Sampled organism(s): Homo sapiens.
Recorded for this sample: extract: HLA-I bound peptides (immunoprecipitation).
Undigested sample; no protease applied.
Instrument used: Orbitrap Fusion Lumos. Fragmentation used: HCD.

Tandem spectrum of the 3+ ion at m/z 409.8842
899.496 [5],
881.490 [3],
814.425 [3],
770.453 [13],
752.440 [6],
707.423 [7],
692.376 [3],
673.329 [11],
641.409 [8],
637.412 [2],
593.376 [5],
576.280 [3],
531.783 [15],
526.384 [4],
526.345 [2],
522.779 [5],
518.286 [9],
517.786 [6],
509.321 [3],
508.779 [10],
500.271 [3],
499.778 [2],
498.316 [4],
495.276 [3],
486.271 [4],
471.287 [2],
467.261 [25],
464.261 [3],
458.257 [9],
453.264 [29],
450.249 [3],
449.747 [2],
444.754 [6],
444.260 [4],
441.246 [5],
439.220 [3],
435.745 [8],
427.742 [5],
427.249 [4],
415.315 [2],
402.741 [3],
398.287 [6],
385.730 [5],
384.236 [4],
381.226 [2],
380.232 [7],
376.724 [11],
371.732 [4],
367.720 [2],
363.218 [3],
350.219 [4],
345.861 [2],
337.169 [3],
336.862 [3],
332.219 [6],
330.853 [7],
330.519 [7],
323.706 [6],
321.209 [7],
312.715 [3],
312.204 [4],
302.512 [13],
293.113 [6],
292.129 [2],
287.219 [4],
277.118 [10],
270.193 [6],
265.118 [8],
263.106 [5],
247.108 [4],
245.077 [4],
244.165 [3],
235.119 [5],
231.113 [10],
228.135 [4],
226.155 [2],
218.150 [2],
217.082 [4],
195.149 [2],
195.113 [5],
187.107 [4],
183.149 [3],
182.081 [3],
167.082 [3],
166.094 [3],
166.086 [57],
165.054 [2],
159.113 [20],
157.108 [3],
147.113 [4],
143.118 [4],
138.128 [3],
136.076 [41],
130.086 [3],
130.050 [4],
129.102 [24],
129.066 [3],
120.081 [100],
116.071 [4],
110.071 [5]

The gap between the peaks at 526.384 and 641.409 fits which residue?
The residue matching the gap of 115.025 is aspartate (D), residue mass 115.027.

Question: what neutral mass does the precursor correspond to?
Multiplying (m/z − 1.00728) by 3 gives a neutral mass of 1226.631 Da.

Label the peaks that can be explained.
166.086: y1 +F, 270.193: b2 +RL, 398.287: b3 +K, 526.384: b4 +K, 641.409: b5 +D, 321.209: b5 2+, 770.453: b6 +E, 385.730: b6 2+, 467.261: b7 2+ +Y, 531.783: b8 2+ +E, 277.118: y2-H2O, 312.204: b5-H2O 2+, 752.440: b6-H2O, 376.724: b6-H2O 2+, 458.257: b7-H2O 2+, 522.779: b8-H2O 2+, 217.082: int. DE-CO, 245.077: int. DE, 265.118: int. EY-CO, 293.113: int. EY, 120.081: imm(F), 136.076: imm(Y)

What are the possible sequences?
RLKKDEYEF (confident, 99%)

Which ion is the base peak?
m/z 120.081 is labelled imm(F), which refers to the immonium ion of phenylalanine.

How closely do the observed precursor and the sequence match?
Against the calculated m/z of 409.8838, the error is +1.0 ppm.

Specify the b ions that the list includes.
b2, b3, b4, b5, b6, b7 and b8.

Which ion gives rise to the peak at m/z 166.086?
m/z 166.086 = y1; the last residue (F), charge 1+.